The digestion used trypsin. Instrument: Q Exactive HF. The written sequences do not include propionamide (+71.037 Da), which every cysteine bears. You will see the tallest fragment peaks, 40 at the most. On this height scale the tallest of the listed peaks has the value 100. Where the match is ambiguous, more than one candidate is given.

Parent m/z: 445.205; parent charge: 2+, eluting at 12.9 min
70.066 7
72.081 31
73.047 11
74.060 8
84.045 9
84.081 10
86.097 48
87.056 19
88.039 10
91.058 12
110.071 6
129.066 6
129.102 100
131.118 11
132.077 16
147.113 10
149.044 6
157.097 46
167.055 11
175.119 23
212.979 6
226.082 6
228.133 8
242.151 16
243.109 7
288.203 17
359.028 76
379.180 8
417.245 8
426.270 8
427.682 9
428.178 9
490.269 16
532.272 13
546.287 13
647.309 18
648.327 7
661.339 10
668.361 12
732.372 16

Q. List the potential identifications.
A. NQDDELR
Probability: 98%
Competing matches: n/a

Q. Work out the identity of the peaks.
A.
imm E-H2O 84.045
imm L/I 86.097
a(1) 87.056
imm D 88.039
y(1) 175.119
b(2)-NH3 226.082
b(2) 243.109
y(2) 288.203
y(6)-H2O++ 379.180
y(3) 417.245
y(4) 532.272

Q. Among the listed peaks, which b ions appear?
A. b2.

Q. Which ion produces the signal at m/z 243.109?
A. m/z 243.109 is labelled b(2), which refers to the first 2 residues (NQ), charge 1+.

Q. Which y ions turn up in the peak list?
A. y1, y2, y3 and y4.